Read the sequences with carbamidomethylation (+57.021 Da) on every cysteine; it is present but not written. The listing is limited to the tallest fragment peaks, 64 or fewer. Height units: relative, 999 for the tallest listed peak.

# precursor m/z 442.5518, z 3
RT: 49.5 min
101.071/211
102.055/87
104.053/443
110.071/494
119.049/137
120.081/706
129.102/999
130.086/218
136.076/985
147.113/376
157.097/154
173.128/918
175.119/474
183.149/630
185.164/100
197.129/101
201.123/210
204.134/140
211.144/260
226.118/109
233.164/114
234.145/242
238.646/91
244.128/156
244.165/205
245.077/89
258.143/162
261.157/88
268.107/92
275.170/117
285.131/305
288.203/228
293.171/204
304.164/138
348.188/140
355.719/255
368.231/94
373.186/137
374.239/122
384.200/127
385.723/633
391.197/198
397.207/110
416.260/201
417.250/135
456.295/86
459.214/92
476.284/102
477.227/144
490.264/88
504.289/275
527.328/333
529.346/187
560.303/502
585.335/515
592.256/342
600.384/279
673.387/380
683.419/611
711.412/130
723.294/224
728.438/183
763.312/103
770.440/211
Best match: DKFIVMDENSK, confident
PTMs: none | Formula: C57H92N14O20S | Monoisotopic mass: 1324.6333 Da | Precursor error: +0.2 ppm | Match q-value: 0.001 | Order not fixed by the main ion series: D1-K2
What each peak is: y1+ = 147.113; y2+ = 234.145; y3+ = 348.188; y4+ = 477.227; y5+ = 592.256; y6+ = 723.294; b2+ = 244.128; b3+ = 391.197; b4+ = 504.289; y1-H2O+ = 129.102; y1-NH3+ = 130.086; y4-H2O+ = 459.214; b2-H2O+ = 226.118; b3-H2O+ = 373.186; b5-H2O+ = 585.335; b5-H2O++ = 293.171; a4+ = 476.284; immonium E = 102.055; immonium M = 104.053; immonium F = 120.081

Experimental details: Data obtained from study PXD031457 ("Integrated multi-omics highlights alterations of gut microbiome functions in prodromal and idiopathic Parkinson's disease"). The sample was digested using trypsin. Measured on Q Exactive HF.